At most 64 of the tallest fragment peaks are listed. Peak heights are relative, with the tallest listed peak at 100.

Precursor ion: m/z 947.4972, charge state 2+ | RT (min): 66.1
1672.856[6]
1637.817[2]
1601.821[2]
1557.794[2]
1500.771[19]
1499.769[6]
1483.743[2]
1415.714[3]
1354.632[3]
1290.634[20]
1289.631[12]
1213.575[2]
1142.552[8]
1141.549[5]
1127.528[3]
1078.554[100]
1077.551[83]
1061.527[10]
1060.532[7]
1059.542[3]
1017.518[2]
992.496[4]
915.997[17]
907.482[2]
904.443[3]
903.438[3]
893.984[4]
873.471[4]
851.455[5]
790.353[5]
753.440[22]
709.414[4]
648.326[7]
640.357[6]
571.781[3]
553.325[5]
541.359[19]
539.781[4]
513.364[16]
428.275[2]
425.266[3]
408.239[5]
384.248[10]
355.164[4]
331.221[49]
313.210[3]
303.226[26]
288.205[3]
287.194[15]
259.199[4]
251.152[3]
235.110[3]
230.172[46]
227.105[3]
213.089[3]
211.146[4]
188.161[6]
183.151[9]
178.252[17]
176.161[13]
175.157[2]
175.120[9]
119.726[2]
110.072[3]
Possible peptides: {"(+229.16)-TPIPDPEQM(+15.99)SQHIR": "99%"}
PTMs: a TMT 6/10/11-plex tag on the N-terminus and oxidation on M9 | Chemical formula: C78[13C]4H133N22[15N]O26S | Theoretical neutral mass: 1892.9617 Da | Share of listed intensity explained: 63% | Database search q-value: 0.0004 | Residues the ladder does not order: P4-D5, P6-M9
Fragment assignments: 110.072 imm H, 175.120 y1, 230.172 whole tag, 288.205 y2, 303.226 a1, 331.221 b1, 355.164 int(PEQ), 408.239 y3-NH3, 425.266 y3, 428.275 b2, 513.364 a3, 541.359 b3, 553.325 y4, 640.357 y5, 753.440 b5, 851.455 y7-CH4SO, 1077.551 y9-CH4SO, 1078.554 y9-CH4SO iso1, 1141.549 y9, 1289.631 y11-CH4SO, 1499.769 y13-CH4SO

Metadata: The biological source of the sample is Desulfitobacterium hafniense DCB-2. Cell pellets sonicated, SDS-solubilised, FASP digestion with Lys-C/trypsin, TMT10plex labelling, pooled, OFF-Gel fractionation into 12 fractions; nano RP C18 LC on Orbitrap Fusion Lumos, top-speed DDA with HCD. Conditions of this sample: strain: DCB-2; material: cells; extract: OFF-Gel peptide fraction; fraction: 04. Cleavage enzyme: trypsin. Spectra were recorded on Orbitrap Fusion Lumos using HCD fragmentation.